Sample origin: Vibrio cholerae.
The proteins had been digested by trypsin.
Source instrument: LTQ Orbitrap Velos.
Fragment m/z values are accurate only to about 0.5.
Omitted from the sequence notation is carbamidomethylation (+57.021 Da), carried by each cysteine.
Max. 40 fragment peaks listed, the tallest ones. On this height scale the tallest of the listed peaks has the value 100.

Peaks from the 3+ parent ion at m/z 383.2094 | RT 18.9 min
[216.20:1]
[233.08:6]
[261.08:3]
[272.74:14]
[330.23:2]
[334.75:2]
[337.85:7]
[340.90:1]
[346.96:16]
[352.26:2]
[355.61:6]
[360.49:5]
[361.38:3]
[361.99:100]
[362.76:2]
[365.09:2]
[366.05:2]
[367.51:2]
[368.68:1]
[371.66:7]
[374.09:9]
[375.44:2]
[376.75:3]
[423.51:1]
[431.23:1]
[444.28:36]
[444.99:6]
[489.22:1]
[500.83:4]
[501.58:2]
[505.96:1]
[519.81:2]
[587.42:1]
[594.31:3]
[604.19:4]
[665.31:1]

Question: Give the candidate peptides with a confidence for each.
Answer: M[+15.9949]IDLDLAGKR, probability 99%

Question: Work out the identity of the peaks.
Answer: 272.74 [y(5)++]; 330.23 [y(6)++]; 444.28 [y(8)++]; 500.83 [y(9)++]; 261.08 [b(2)]; 604.19 [b(5)]; 233.08 [a(2)]